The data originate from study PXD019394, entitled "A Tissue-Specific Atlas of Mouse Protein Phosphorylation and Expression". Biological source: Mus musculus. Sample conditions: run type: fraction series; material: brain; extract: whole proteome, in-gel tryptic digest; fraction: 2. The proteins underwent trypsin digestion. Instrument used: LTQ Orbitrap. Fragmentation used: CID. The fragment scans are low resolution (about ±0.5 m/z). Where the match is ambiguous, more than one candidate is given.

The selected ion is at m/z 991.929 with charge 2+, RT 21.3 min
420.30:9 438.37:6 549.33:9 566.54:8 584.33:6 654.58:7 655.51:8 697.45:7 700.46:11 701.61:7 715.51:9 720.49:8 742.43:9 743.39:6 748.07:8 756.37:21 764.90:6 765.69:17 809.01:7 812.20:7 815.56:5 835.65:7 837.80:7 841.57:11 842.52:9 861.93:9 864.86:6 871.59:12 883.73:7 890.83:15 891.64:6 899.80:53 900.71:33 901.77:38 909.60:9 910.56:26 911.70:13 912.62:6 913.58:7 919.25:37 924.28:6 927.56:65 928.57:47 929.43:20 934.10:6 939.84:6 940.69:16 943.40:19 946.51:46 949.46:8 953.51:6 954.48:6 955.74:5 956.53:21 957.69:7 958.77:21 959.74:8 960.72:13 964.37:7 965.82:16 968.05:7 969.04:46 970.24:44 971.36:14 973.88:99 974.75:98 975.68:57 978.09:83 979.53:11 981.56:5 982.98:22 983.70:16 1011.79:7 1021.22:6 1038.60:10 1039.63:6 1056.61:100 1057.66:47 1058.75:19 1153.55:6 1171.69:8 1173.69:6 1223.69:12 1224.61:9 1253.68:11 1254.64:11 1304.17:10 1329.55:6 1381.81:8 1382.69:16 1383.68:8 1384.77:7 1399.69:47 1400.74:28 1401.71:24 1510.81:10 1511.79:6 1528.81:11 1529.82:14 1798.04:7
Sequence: GQGPDEPMDGASGENEHKK, 0.99
Modifications: none | Share of listed intensity explained: 31% | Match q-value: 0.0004 | Protein match: Inositol 1,4,5-trisphosphate-gated calcium channel ITPR1 (Itpr1, P11881) | Taxon: Mus musculus | Order not shown by the fragments: G1-Q2, G3-D5, P7-M8, G10-S12, G13-E14, N15-K18
Assigned peaks:
438.37: b5-NH3
584.33: b6
655.51: y5
700.46: y13 2+
764.90: y14 2+
841.57: y7
899.80: y17 2+
910.56: y8-H2O or b9-NH3
919.25: b18 2+
927.56: b9
981.56: y9-H2O
982.98: precursor-H2O 2+
1038.60: y10-H2O or b11-NH3
1056.61: y10
1057.66: y10 M+1
1153.55: y11-H2O
1171.69: y11
1382.69: y13-NH3
1383.68: y13-NH3 M+1
1399.69: y13
1400.74: y13 M+1
1510.81: y14-H2O
1528.81: y14
1798.04: y17